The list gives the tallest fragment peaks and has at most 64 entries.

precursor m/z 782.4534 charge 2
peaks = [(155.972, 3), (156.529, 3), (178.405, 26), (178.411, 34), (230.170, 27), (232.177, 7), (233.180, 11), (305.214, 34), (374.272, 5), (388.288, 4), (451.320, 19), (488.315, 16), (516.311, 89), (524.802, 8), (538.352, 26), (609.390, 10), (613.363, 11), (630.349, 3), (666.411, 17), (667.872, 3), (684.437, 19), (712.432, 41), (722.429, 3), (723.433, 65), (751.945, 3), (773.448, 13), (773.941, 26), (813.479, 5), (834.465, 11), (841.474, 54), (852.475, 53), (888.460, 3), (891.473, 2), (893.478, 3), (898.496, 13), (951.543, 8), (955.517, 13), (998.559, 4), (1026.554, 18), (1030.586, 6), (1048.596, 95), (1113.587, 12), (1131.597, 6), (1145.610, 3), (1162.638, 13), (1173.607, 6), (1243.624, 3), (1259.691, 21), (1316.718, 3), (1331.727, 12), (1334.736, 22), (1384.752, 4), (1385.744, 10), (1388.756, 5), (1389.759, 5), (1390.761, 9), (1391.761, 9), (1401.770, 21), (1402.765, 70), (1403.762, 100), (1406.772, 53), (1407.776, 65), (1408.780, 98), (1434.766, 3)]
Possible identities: {"[TMTpro]-PNPVEGGASK[TMTpro]": 0.99}
Molecular formula: C56[13C]14H116N14[15N]4O21 | Error: +0.6 ppm | Backbone bonds with an ion: 9 of 9 | Neutral mass: 1562.892 Da
Identified fragments:
whole tag	305.214
a1	374.272
y1	451.320
a2	488.315
b2	516.311
y8²⁺	524.802
y2	538.352
y3	609.390
b3	613.363
y4	666.411
a4	684.437
b4	712.432
y5	723.433
parent-H2O²⁺	773.448
parent-NH3²⁺	773.941
a5	813.479
y6-H2O	834.465
b5	841.474
y6	852.475
b6	898.496
y7	951.543
b7	955.517
a8	998.559
b8	1026.554
y8-H2O	1030.586
y8	1048.596
b9	1113.587
y9-NH3	1145.610
y9	1162.638

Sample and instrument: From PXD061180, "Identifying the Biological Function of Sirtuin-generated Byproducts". The sample was sourced from Homo sapiens. Sample details: strain: HCT116; material: cell lysate; extract: soluble fraction after 48-58 °C heat gradient; multiplexed treatments: water control, O-acetyl-ADP-ribose, ADP-ribose, nicotinamide, NAD, AMP (1 mM each). For digestion, trypsin was used. Precursors were fragmented using HCD; instrument: Orbitrap Fusion Lumos.